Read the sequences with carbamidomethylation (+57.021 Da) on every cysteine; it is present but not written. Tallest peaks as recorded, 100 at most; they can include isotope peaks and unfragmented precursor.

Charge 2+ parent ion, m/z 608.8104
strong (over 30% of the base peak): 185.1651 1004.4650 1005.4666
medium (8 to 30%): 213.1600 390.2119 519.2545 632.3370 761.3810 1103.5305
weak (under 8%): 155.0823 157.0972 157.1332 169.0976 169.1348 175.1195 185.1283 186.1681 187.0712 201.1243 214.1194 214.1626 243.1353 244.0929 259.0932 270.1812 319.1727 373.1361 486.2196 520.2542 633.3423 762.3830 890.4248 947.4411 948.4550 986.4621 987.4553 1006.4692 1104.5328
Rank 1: IVGGEEIEAGSR
Posterior probability: 99%
Also possible: nothing close
PTMs: none | Chemical formula: C50H85N15O20 | Precursor error: -2.7 ppm | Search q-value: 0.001 | Neutral mass: 1215.606 Da | Termini: one end was not made by the enzyme | Residues whose order the peaks leave open: G10-S11
Fragment annotation:
m/z 157.10: VG internal
m/z 175.12: y1
m/z 185.17: a2
m/z 186.17: a2 isotope
m/z 187.07: GE internal
m/z 213.16: b2
m/z 214.12: VGG internal
m/z 214.16: b2 isotope
m/z 243.14: EI internal
m/z 244.09: GGE internal
m/z 259.09: EE internal
m/z 270.18: b3
m/z 319.17: y3
m/z 373.14: GGEE internal
m/z 390.21: y4
m/z 519.25: y5
m/z 520.25: y5 isotope
m/z 632.34: y6
m/z 633.34: y6 isotope
m/z 761.38: y7
m/z 762.38: y7 isotope
m/z 890.42: y8
m/z 947.44: y9
m/z 986.46: y10-H2O
m/z 1004.47: y10
m/z 1005.47: y10 isotope
m/z 1006.47: y10 2nd isotope
m/z 1103.53: y11
m/z 1104.53: y11 isotope

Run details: Sample conditions: organism: Thalassiosira pseudonana; strain: CCMP1335; material: whole cells; treatment: cobalt added (no zinc); time: log phase; medium: EDTA-buffered trace metal seawater medium. Digestion: trypsin. Instrument used: Q Exactive.